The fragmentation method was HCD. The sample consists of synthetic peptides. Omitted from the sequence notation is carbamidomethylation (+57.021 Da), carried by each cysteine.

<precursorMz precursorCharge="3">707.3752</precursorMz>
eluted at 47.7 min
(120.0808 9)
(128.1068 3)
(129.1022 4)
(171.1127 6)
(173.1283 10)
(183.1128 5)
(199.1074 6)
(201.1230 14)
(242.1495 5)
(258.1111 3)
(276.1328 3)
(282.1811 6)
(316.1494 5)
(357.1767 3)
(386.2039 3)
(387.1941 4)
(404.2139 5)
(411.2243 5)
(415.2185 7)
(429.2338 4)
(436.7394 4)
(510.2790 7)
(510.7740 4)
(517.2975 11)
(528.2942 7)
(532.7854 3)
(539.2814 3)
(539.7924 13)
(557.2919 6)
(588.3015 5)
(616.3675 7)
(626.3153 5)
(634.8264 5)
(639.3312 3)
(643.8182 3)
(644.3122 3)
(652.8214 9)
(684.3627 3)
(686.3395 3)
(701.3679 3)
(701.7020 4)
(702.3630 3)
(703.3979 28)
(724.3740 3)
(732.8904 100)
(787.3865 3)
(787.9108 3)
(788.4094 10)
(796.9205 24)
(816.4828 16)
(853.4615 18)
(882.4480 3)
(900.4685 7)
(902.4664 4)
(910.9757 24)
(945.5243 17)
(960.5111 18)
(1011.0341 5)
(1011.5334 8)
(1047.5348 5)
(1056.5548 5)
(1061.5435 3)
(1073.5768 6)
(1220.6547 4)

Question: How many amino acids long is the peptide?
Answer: It contains 18 residues.

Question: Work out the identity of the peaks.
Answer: {"404.2139": "y3+ +QEK", "517.2975": "y4+ +L", "616.3675": "y5+ +V", "703.3979": "y6+ +S", "816.4828": "y7+ +L", "945.5243": "y8+ +E", "1073.5768": "y9+ +Q", "1220.6547": "y10+ +F", "199.1074": "b2+ +PT", "557.2919": "b5+ +TEK", "686.3395": "b6+ +E", "787.3865": "b7+ +T", "900.4685": "b8+ +L", "1047.5348": "b9+ +F", "588.3015": "b10++ +Q", "652.8214": "b11++ +E", "129.1022": "y1-H2O+", "386.2039": "y3-H2O+", "1056.5548": "y9-NH3+", "528.2942": "y9-H2O++", "902.4664": "y15-NH3++", "539.2814": "b5-H2O+", "882.4480": "b8-H2O+", "643.8182": "b11-H2O++", "644.3122": "b11-NH3++", "171.1127": "a2+", "701.3679": "precursor-H2O+++", "701.7020": "precursor-NH3+++", "173.1283": "int(LS-CO)", "183.1128": "int(LS-H2O)", "201.1230": "int(LS)", "242.1495": "int(LQ)", "276.1328": "int(FQ)", "429.2338": "int(ELSV)", "120.0808": "immonium F"}

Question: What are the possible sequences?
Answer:
1) PTTEKETLFQELSVLQEK, 99%

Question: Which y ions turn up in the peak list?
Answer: y3, y4, y5, y6, y7, y8, y9 and y10.

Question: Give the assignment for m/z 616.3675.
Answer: mz=616.3675; ion=y5+; description=the last 5 residues (VLQEK), charge 1+

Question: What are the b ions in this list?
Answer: b2, b5, b6, b7, b8, b9, b10 and b11.